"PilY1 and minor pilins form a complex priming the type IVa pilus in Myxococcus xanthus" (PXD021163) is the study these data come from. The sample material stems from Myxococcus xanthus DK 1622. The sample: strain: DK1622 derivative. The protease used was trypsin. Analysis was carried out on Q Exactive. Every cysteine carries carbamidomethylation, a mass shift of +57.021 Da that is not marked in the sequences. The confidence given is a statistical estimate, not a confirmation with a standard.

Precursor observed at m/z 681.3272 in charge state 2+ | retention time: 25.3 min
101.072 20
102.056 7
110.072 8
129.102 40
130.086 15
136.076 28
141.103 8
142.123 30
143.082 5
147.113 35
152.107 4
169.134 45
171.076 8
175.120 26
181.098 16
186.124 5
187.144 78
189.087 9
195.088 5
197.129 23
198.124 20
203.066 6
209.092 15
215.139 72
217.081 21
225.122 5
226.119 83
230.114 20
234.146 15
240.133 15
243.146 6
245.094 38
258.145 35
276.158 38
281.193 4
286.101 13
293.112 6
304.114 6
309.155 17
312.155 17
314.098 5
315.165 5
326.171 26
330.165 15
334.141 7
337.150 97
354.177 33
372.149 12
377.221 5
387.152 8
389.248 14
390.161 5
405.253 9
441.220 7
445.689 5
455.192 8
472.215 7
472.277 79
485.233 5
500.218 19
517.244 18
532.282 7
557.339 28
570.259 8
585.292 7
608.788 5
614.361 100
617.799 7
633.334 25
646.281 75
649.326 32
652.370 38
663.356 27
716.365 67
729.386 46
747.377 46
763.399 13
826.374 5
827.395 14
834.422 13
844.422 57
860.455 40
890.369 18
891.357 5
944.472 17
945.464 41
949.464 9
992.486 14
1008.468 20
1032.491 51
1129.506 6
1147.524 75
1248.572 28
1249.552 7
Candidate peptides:
  ITDSTDDGPALTR, 0.90
Elemental formula: C55H92N16O24 | Backbone bonds with an ion: 10 of 12 | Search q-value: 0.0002 | Order not shown by the fragments: P9-A10, L11-T12
Peaks accounted for: 614.361 y6 | 226.119 int GPA | 187.144 a2 | 1147.524 y11 | 215.139 b2 | 844.422 y8 | 1032.491 y10 | 729.386 y7 | 945.464 y9 | 557.339 y5 | 1248.572 y12 | 175.120 y1 | 197.129 b2-H2O | 312.155 b3-H2O | 330.165 b3 | 827.395 y8-NH3 | 389.248 y3 | 286.101 int TDS-H2O | 1129.506 y11-H2O | 304.114 int TDS